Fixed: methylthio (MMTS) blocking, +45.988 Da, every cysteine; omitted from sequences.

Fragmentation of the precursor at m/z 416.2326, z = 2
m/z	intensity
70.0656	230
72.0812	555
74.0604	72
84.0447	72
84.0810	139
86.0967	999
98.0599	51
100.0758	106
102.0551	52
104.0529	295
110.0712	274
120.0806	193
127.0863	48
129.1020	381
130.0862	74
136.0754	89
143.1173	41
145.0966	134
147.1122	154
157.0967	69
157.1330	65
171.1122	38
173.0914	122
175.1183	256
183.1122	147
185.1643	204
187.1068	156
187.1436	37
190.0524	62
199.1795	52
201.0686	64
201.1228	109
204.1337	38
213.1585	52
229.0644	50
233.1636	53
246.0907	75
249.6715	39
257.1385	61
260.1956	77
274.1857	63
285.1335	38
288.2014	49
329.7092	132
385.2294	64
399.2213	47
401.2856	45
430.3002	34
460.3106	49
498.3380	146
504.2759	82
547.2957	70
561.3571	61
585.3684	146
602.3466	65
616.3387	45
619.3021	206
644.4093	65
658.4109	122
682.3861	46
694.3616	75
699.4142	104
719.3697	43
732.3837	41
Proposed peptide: MNSPILR via the M+1 peak (fairly high); else VLDITDR (very low)
Mods: none
Elemental formula: C35H63N11O10S
Intensity explained: 33%
Residues the ladder does not order: none
Annotation for the first candidate:
ion	m/z
immonium P	70.0656
immonium L/I	86.0967
immonium M	104.0529
y(1)	175.1183
b(2)-17	229.0644
b(2)	246.0907
y(4)(2+)	249.6715
y(2)	288.2014
y(3)	401.2856
y(4)	498.3380
y(5)	585.3684
y(6)-17	682.3861
y(6)	699.4142

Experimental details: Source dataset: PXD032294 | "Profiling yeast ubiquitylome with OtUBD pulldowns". Biological source: Saccharomyces cerevisiae. Experimental condition: material: whole cell lysate, affinity pulldown eluate; medium: YPD; time: mid-exponential phase. The protein sample was treated with trypsin for digestion. MS/MS acquired on Q Exactive.